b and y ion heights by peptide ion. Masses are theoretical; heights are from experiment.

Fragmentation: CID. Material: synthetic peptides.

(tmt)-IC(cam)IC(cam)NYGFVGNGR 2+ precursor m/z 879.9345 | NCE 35
mz[1416.615]=1000 [y12]
mz[1143.500]=590 [y10]
mz[1257.596]=550 [b8]
mz[1356.664]=490 [b9]
mz[503.285]=460 [b2]
mz[706.363]=370 [y7]
mz[1053.506]=340 [b6]
mz[343.254]=330 [b1]
mz[616.369]=290 [b3]
mz[1110.527]=290 [b7]
mz[1256.584]=280 [y11]
mz[983.469]=240 [y9]
mz[776.400]=220 [b4]
mz[890.443]=210 [b5]
mz[1584.750]=170 [b12]
mz[502.273]=160 [y5]
mz[649.342]=150 [y6]
mz[869.426]=150 [y8]
mz[403.205]=140 [y4]
mz[1413.686]=90 [b10]
mz[1527.729]=90 [b11]
mz[708.811]=70 [y12 2+]
mz[346.183]=30 [y3]
mz[492.238]=30 [y9 2+]
mz[572.254]=30 [y10 2+]
mz[325.174]=20 [y6 2+]
mz[628.796]=20 [y11 2+]
mz[435.217]=10 [y8 2+]

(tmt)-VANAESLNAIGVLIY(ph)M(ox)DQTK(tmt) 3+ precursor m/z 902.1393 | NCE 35
mz[867.444]=1000 [y5]
mz[1110.474]=970 [y6]
mz[376.276]=880 [y1]
mz[668.825]=836 [y8 2+]
mz[1368.768]=702 [b12]
mz[1212.679]=687 [b10]
mz[1223.558]=612 [y7]
mz[746.870]=523 [y10 2+]
mz[612.283]=478 [y7 2+]
mz[838.930]=478 [y12 2+]
mz[803.412]=433 [y11 2+]
mz[1099.594]=418 [b9]
mz[477.323]=343 [y2]
mz[1336.642]=313 [y8]
mz[714.398]=298 [b5]
mz[720.409]=284 [y4]
mz[718.359]=254 [y9 2+]
mz[801.430]=254 [b6]
mz[1481.853]=224 [b13]
mz[1028.557]=194 [b8]
mz[914.514]=179 [b7]
mz[605.382]=149 [y3]
mz[952.494]=149 [y14 2+]
mz[1269.700]=134 [b11]
mz[1492.732]=134 [y10]
mz[400.276]=119 [b2]
mz[514.319]=105 [b3]
mz[996.010]=105 [y15 2+]
mz[1188.590]=105 [y19 2+]
mz[1594.937]=105 [b14]
mz[1096.050]=90 [y17 2+]
mz[555.741]=75 [y6 2+]
mz[585.356]=75 [b4]
mz[1060.531]=75 [y16 2+]
mz[1153.071]=60 [y18 2+]
mz[329.239]=45 [b1]
mz[434.226]=45 [y5 2+]
mz[895.952]=45 [y13 2+]
mz[1435.711]=45 [y9]
mz[360.708]=30 [y4 2+]
mz[1605.816]=15 [y11]

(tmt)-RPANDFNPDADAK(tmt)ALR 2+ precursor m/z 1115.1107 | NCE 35
mz[787.535]=1000 [y5]
mz[1256.622]=800 [b9]
mz[783.431]=790 [b5]
mz[973.599]=760 [y7]
mz[1442.686]=700 [b11]
mz[1446.790]=580 [y11]
mz[1028.055]=270 [b15 2+]
mz[1185.679]=130 [y9]
mz[971.513]=110 [b14 2+]
mz[1044.542]=110 [b7]
mz[1843.950]=110 [y15]
mz[1088.626]=90 [y8]
mz[386.271]=70 [b1]
mz[902.562]=60 [y6]
mz[1327.659]=60 [b10]
mz[668.404]=40 [b4]
mz[922.479]=40 [y15 2+]
mz[935.994]=40 [b13 2+]
mz[1299.722]=40 [y10]
mz[554.361]=30 [b3]
mz[716.498]=30 [y4]
mz[721.847]=20 [b11 2+]
mz[838.434]=20 [y13 2+]
mz[930.500]=20 [b6]
mz[1513.723]=20 [b12]
mz[483.324]=10 [b2]
mz[571.301]=10 [b8 2+]
mz[664.333]=10 [b10 2+]
mz[757.365]=10 [b12 2+]
mz[1561.817]=10 [y12]

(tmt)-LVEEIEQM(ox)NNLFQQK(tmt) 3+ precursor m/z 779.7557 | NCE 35
mz[632.393]=1000 [y3]
mz[504.334]=970 [y2]
mz[376.276]=910 [y1]
mz[571.365]=680 [b3]
mz[942.535]=580 [b6]
mz[762.888]=570 [y10 2+]
mz[813.492]=530 [b5]
mz[1070.593]=360 [b7]
mz[700.408]=350 [b4]
mz[634.337]=270 [y8 2+]
mz[698.366]=250 [y9 2+]
mz[892.545]=250 [y5]
mz[1217.629]=240 [b8]
mz[343.254]=190 [b1]
mz[503.798]=150 [y6 2+]
mz[442.323]=130 [b2]
mz[1120.631]=130 [y7]
mz[560.819]=120 [y7 2+]
mz[390.234]=110 [y4 2+]
mz[1006.588]=110 [y6]
mz[446.776]=100 [y5 2+]
mz[1331.671]=80 [b9]
mz[1558.798]=80 [b11]
mz[1445.714]=60 [b10]
mz[316.700]=50 [y3 2+]
mz[883.951]=50 [y12 2+]
mz[1705.867]=50 [b12]
mz[998.006]=40 [y14 2+]
mz[1267.667]=40 [y8]
mz[819.430]=30 [y11 2+]
mz[948.472]=20 [y13 2+]

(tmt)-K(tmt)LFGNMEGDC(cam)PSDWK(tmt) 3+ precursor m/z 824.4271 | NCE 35
mz[725.892]=1000 [b9 2+]
mz[805.907]=763 [b10 2+]
mz[955.463]=627 [b13 2+]
mz[562.355]=458 [y2]
mz[861.467]=441 [y5]
mz[376.276]=373 [y1]
mz[1021.497]=305 [y6]
mz[764.414]=271 [y4]
mz[639.868]=254 [b7 2+]
mz[509.826]=186 [b5 2+]
mz[677.382]=169 [y3]
mz[812.850]=169 [y12 2+]
mz[784.340]=153 [y11 2+]
mz[1048.503]=153 [b14 2+]
mz[1149.685]=136 [b6]
mz[575.346]=119 [b6 2+]
mz[700.512]=119 [b2]
mz[727.318]=119 [y10 2+]
mz[587.428]=85 [b1]
mz[668.378]=85 [b8 2+]
mz[904.602]=85 [b4]
mz[942.927]=85 [y14 2+]
mz[1018.645]=85 [b5]
mz[1193.546]=85 [y8]
mz[431.237]=68 [y5 2+]
mz[847.581]=68 [b3]
mz[886.385]=68 [y13 2+]
mz[854.434]=51 [b11 2+]
mz[897.950]=51 [b12 2+]
mz[1136.524]=51 [y7]
mz[1278.728]=51 [b7]
mz[1322.588]=51 [y9]
mz[1450.776]=51 [b9]
mz[350.760]=34 [b2 2+]
mz[424.294]=34 [b3 2+]
mz[452.805]=34 [b4 2+]
mz[597.277]=34 [y8 2+]
mz[661.798]=34 [y9 2+]
mz[1610.807]=17 [b10]

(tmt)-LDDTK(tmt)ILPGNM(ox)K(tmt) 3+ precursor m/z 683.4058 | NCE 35
mz[629.395]=1000 [b7 2+]
mz[573.308]=333 [b3]
mz[738.455]=250 [y9 2+]
mz[791.428]=250 [y5]
mz[572.853]=208 [b6 2+]
mz[706.432]=208 [b9 2+]
mz[396.218]=83 [y5 2+]
mz[458.281]=83 [b2]
mz[516.310]=83 [b5 2+]
mz[795.968]=83 [y10 2+]
mz[763.453]=42 [b10 2+]

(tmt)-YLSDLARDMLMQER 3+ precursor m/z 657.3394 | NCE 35
mz[631.821]=1000 [y10 2+]
mz[708.377]=500 [b4]
mz[898.450]=240 [b13 2+]
mz[582.317]=160 [b8 2+]
mz[833.928]=120 [b12 2+]
mz[704.379]=110 [b10 2+]
mz[769.899]=110 [b11 2+]
mz[807.385]=100 [y6]
mz[563.261]=70 [y4]
mz[922.412]=70 [y7]
mz[647.837]=60 [b9 2+]
mz[789.392]=60 [y13 2+]
mz[593.350]=50 [b3]
mz[676.345]=50 [y5]
mz[821.461]=50 [b5]
mz[393.234]=40 [b1]
mz[524.803]=40 [b7 2+]
mz[892.498]=40 [b6]
mz[506.318]=30 [b2]
mz[732.850]=30 [y12 2+]
mz[432.220]=20 [y3]
mz[539.760]=20 [y8 2+]
mz[575.279]=20 [y9 2+]
mz[689.334]=10 [y11 2+]